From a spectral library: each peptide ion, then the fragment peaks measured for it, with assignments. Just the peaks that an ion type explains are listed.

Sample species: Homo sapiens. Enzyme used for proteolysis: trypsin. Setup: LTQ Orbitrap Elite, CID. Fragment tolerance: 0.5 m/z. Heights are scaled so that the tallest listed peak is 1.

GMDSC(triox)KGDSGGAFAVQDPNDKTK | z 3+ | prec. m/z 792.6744
peak 473.3 / 0.21 y8²⁺ or y4-H2O;
peak 632.1 / 0.47 y11²⁺;
peak 695.9 / 0.21 y13²⁺;
peak 702.4 / 0.71 y6;
peak 703.4 / 0.21 y6 13C;
peak 724.5 / 0.75 y14²⁺;
peak 727.4 / 0.17 b7;
peak 730.3 / 0.84 y21³⁺;
peak 767.9 / 0.61 y15²⁺;
peak 817.3 / 0.36 y7;
peak 825.4 / 0.17 y16²⁺;
peak 842.3 / 0.21 b8;
peak 854.1 / 1.00 y17²⁺;
peak 945.6 / 0.23 y8;
peak 946.7 / 0.12 y8 13C;
peak 993.8 / 0.13 y19²⁺;
peak 1044.4 / 0.27 y9;
peak 1114.4 / 0.16 b12;
peak 1115.3 / 0.29 b22²⁺ or y10;
peak 1262.6 / 0.17 y11;
peak 1332.6 / 0.20 b14
Probability: 0.85

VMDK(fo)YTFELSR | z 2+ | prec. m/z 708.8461
peak 231.1 / 0.12 b2;
peak 375.3 / 0.15 y3;
peak 502.3 / 0.11 b4;
peak 504.2 / 0.42 y4;
peak 536.4 / 0.15 y8²⁺;
peak 593.8 / 0.18 y9²⁺;
peak 651.4 / 0.46 y5;
peak 659.3 / 0.40 y10²⁺;
peak 665.4 / 0.23 b5;
peak 748.4 / 0.30 b6-H2O;
peak 752.4 / 0.61 y6;
peak 753.4 / 0.11 y6 13C;
peak 895.5 / 0.09 b7-H2O;
peak 915.5 / 1.00 y7;
peak 916.5 / 0.22 y7 13C;
peak 1024.5 / 0.11 b8-H2O;
peak 1042.5 / 0.08 b8;
peak 1137.6 / 0.10 b9-H2O;
peak 1186.6 / 0.60 y9;
peak 1187.7 / 0.11 y9 13C
Probability: 0.90

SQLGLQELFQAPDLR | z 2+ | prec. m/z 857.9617
peak 288.2 / 0.49 y2;
peak 500.4 / 0.94 y4;
peak 571.3 / 0.95 y5;
peak 572.3 / 0.22 y5 13C;
peak 665.4 / 0.26 y11²⁺;
peak 699.6 / 0.71 y6;
peak 738.5 / 0.28 b7-H2O;
peak 750.7 / 0.43 y13²⁺;
peak 959.6 / 0.46 y8;
peak 960.6 / 0.23 y8 13C;
peak 998.5 / 0.21 b9-H2O;
peak 1016.6 / 0.35 b9;
peak 1071.6 / 0.24 y9-NH3;
peak 1088.6 / 0.61 y9;
peak 1144.7 / 1.00 b10;
peak 1145.6 / 0.46 b10 13C;
peak 1198.7 / 0.23 b11-NH3 or y10-H2O;
peak 1215.7 / 0.93 b11;
peak 1216.7 / 0.65 y10;
peak 1217.7 / 0.22 y10 13C;
peak 1386.6 / 0.20 y12
Probability: 0.99